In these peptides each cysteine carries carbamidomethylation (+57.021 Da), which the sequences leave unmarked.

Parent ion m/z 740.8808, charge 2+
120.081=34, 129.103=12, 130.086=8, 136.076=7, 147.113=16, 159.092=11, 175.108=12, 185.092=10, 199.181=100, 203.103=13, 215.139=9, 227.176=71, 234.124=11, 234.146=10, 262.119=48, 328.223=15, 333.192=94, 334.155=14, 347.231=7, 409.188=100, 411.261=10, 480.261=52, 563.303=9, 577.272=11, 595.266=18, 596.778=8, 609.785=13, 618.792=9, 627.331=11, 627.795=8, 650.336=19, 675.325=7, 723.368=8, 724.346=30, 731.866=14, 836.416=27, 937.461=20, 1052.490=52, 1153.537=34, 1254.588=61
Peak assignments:
147.113  y1
234.146  y2
347.231  y3
563.303  y5
650.336  y6
836.416  y7
937.461  y8
1052.490  y9
1153.537  y10
577.272  y10^2
1254.588  y11
627.795  y11^2
227.176  b2
328.223  b3
129.103  y1-H2O
130.086  y1-NH3
618.792  y11-H2O^2
411.261  b4-H2O
627.331  b6-H2O
199.181  a2
175.108  int. TT-CO
185.092  int. TT-H2O
203.103  int. TT
215.139  int. LT
159.092  immonium W
Ranked matches: {"ILTTN(deam)TWSSELSK": 0.99}
Chemical formula: C65H105N15O24; Theoretical neutral mass: 1479.7457 Da; Precursor error: +0.9 ppm; Matched intensity: 55%; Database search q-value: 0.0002; Protein: UDP-glucose 6-dehydrogenase (Ugdh, O70475); Protein positions: 208-220; Precursor neutral mass: 1479.747 Da

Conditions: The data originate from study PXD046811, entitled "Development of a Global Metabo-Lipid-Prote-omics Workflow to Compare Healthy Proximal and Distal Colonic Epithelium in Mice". This sample is of Mus musculus origin. The sample: genotype: wild type; health: healthy. Protease for the digest: trypsin. Data were collected with HCD fragmentation on Q Exactive HF-X.